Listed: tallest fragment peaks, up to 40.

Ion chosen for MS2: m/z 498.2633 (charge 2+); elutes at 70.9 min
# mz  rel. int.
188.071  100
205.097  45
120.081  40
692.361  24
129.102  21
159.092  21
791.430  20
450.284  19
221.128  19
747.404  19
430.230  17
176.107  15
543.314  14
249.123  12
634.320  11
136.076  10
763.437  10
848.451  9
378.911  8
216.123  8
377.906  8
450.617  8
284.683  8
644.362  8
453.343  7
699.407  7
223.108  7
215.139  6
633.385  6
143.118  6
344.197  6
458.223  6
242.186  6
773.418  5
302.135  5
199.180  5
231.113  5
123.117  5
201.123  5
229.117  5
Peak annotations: 205.097 -> y(1) +W, 634.320 -> y(5), 747.404 -> y(6) +I, 848.451 -> y(7) +T, 249.123 -> b(2) +FT, 692.361 -> b(6), 791.430 -> b(7) +V, 231.113 -> b(2)-H2O, 344.197 -> b(3)-H2O, 773.418 -> b(7)-H2O, 221.128 -> a(2), 763.437 -> a(7), 215.139 -> internal TI, 242.186 -> internal IK, 302.135 -> internal SDV, 430.230 -> internal KSDV, 120.081 -> imm. F, 159.092 -> imm. W
Peptide call: FTIKSDVW
Probability: 99%
Alternative assignments: n/a
PTMs: none; Formula: C48H70N10O13; Precursor mass error: -0.3 ppm; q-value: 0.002; Residues whose order the peaks leave open: K4-D6

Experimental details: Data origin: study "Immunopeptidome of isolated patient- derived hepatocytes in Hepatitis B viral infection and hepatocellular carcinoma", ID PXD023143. Source organism: Homo sapiens. Experimental condition: extract: HLA-I bound peptides (immunoprecipitation). A protease was not used on the sample before the peptides were measured. For these measurements the instrument was Orbitrap Fusion Lumos and fragmentation was done by HCD.